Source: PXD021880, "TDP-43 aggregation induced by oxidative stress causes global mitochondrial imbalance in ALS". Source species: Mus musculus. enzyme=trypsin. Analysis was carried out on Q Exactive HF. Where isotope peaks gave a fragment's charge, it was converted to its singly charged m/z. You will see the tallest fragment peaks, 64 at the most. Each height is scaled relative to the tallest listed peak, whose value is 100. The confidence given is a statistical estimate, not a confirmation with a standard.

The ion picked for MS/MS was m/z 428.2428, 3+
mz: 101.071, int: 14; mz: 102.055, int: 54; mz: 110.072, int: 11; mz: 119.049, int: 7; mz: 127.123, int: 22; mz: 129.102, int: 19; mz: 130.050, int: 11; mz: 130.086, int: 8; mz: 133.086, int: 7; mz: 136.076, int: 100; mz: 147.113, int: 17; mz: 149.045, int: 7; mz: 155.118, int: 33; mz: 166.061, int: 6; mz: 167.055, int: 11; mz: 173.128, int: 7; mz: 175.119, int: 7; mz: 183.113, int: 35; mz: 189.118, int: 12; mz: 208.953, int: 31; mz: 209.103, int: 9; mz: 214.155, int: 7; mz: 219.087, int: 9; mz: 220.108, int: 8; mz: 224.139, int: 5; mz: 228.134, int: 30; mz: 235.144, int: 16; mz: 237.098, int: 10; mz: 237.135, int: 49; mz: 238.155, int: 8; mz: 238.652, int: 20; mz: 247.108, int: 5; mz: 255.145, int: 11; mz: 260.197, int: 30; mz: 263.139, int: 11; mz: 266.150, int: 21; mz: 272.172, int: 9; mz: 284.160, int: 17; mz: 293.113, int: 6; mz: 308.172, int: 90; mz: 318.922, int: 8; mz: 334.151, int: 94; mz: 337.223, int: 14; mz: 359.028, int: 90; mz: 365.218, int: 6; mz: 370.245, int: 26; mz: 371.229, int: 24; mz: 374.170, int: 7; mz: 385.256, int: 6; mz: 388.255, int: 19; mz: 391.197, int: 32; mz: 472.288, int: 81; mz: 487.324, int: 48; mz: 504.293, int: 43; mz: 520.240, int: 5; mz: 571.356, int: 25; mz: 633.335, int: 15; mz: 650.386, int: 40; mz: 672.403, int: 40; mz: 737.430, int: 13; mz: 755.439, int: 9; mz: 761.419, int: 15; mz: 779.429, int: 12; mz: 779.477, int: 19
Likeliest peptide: VHAPVEYVQIK
Match probability: 99%
Monoisotopic mass: 1281.7081 Da | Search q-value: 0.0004 | Stretches of unproven order: V1-H2, P4-V5
Ion assignments: 136.08 immonium Y, 308.17 b3, 102.06 immonium E, 237.14 b2, 487.32 y4, 504.29 b5, 650.39 y5, 391.20 internal-YVQ, 260.20 y2, 370.25 y3-H2O, 371.23 y3-NH3, 129.10 y1-H2O, 388.26 y3, 147.11 y1, 633.34 b6, 761.42 y6-H2O, 101.07 immonium Q, 779.43 y6, 110.07 immonium H, 130.09 y1-NH3, 520.24 internal-EYVQ